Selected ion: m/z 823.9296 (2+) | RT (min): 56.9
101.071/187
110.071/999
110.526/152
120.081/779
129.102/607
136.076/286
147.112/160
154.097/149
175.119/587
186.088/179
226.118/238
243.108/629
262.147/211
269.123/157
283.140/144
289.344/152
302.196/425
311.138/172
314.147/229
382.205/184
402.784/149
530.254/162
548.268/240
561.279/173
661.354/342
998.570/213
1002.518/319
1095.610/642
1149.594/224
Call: GQGAIAFGGGAVLGTENK (90%)
Modified residues: none | Formula: C71H115N21O24 | Monoisotopic mass: 1645.8424 Da | Matched intensity: 45% | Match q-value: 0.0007 | Protein match: Amine oxidase (PTTT1_LOCUS12272, A0A8J9X259) | Position in protein: 593-610 | Observed mass: 1645.845 Da
Identified fragments: imm(Q) (101.07), imm(F) (120.08), y1-H2O (129.10), y1 (147.11), b2 (186.09), b3 (243.11), b4 (314.15), y5-H2O (530.25), y5 (548.27), y6 (661.35), y11 (1002.52), y12 (1149.59)

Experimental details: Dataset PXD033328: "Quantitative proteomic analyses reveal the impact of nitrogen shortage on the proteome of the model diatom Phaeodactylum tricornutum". Sample origin: Phaeodactylum tricornutum. The study provides a reference proteome of the model diatom Phaeodactylum tricornutum under nitrogen shortage. Cells were grown for 7 days in triplicate flasks in nitrogen-rich (10N10P) or nitrate-free (00N10P) artificial seawater medium, and proteomes were compared by label-free quantitative proteomics. Experimental condition: strain: Pt1 CCMP2561; material: cells; time: 7 days. Cleavage enzyme: trypsin. Precursors were fragmented using HCD; instrument: Q Exactive HF.